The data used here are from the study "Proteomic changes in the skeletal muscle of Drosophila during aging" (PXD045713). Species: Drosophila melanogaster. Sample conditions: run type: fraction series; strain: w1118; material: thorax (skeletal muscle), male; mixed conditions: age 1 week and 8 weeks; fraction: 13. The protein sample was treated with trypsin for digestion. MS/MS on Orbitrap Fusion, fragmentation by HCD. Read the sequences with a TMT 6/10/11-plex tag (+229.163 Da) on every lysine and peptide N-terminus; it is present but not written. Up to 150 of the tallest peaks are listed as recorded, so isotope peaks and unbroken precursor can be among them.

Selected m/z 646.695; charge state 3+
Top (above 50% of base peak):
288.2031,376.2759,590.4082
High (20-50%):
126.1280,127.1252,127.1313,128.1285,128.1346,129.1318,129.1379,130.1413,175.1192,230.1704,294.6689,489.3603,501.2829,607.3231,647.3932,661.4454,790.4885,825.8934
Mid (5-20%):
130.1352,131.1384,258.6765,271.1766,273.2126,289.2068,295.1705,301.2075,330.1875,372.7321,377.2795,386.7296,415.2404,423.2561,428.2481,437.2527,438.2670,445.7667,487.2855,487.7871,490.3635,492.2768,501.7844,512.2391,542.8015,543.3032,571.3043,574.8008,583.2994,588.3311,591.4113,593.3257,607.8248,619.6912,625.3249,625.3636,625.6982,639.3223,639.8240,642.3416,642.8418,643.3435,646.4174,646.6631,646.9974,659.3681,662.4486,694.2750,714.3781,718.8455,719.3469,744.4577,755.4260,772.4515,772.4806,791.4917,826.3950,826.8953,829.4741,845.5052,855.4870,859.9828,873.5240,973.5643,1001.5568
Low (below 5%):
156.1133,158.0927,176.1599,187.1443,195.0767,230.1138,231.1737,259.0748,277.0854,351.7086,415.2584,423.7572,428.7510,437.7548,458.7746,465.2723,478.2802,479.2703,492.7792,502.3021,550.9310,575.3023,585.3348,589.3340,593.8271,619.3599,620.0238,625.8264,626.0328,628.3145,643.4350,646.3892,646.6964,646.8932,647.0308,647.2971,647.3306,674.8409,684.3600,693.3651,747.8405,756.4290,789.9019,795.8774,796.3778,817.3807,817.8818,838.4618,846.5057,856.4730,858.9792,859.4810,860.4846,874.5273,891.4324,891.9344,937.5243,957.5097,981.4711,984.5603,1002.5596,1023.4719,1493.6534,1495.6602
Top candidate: RSDALTQM[+15.9949]EATIK (very high, 99%)
Elemental formula: C76[13C]8H146N20[15N]2O27S
Backbone bonds with an ion: 10 of 12
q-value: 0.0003
Observed mass: 1937.063 Da
Annotation:
y1: 376.2759
y3: 590.4082
b7^2: 501.2829
y4: 661.4454
y2: 489.3603
b3^2: 294.6689
tag ion: 230.1704
tag reporter: 130.1413
tag reporter: 127.1313
tag reporter: 129.1379
tag reporter: 126.1280
y5: 790.4885
tag reporter: 127.1252
tag reporter: 128.1346
tag reporter: 128.1285
tag reporter: 129.1318
tag reporter: 131.1384
tag reporter: 130.1352
b7^2 iso1: 501.7844
b3: 588.3311
b4-NH3: 642.3416
y6-CH4SO: 873.5240
y3 iso1: 591.4113
b6-H2O^2: 428.2481
b7-H2O^2: 492.2768
precursor-CH4SO^3: 625.3636
b7: 1001.5568
b5-NH3: 755.4260
y4 iso1: 662.4486
b5^2: 386.7296
b6^2: 437.2527
b9^2: 639.3223
b6-H2O: 855.4870
b4: 659.3681
precursor-CH4SO^3 iso1: 625.6982
b4^2: 330.1875
b8^2: 574.8008
b3-NH3: 571.3043
b5: 772.4515
a5: 744.4577
y1 iso1: 377.2795
b3^2 iso1: 295.1705
y2 iso1: 490.3635
b4-NH3 iso1: 643.3435
y5 iso1: 791.4917
a7: 973.5643
b9^2 iso1: 639.8240
y5-H2O: 772.4806
y6-CH4SO iso1: 874.5273
M[+15.9949]E-H2O internal: 259.0748
precursor^3 iso1: 647.0308
b6-H2O^2 iso1: 428.7510
b7-H2O^2 iso1: 492.7792
b7 iso1: 1002.5596
b8^2 iso1: 575.3023
b6-NH3: 856.4730
TQ internal: 230.1138
b5-NH3 iso1: 756.4290
b6^2 iso1: 437.7548
b3 iso1: 589.3340
b10^2: 674.8409
y4-H2O: 643.4350
M[+15.9949]E internal: 277.0854
precursor^3: 646.6964
tag ion iso1: 231.1737
y6: 937.5243
precursor-CH4SO^3 iso2: 626.0328